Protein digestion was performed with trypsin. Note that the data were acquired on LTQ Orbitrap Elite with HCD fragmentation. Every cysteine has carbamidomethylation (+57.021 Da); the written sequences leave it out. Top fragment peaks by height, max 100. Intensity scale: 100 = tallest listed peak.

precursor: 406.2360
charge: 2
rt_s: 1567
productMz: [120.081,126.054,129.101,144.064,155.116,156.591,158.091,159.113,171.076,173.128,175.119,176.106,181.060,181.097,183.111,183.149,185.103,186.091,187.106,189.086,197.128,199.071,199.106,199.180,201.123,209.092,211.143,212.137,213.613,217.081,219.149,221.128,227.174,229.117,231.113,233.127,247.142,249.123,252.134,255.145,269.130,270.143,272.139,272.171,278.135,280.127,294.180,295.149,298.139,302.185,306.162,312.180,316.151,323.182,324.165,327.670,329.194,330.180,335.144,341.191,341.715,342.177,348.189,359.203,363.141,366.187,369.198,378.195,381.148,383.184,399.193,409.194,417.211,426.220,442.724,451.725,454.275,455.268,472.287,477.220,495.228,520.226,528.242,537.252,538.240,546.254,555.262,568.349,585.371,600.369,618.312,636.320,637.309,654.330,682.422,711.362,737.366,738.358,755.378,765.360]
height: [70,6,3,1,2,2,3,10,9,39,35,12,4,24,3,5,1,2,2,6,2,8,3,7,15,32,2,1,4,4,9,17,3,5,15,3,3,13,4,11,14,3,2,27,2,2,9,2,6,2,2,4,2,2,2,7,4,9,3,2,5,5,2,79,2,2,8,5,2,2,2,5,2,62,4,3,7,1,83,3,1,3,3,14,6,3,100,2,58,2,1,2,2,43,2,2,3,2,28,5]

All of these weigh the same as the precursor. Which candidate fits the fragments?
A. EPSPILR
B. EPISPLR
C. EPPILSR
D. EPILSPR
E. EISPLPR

D, which is EPILSPR.

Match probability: 99%
Interpreted peaks:
175.119 → y1 +R
272.171 → y2 +P
359.203 → y3 +S
472.287 → y4 +L
585.371 → y5 +I
682.422 → y6 +P
341.715 → y6++
158.091 → y1-NH3
255.145 → y2-NH3
341.191 → y3-H2O
342.177 → y3-NH3
454.275 → y4-H2O
568.349 → y5-NH3
209.092 → b2-H2O
199.106 → a2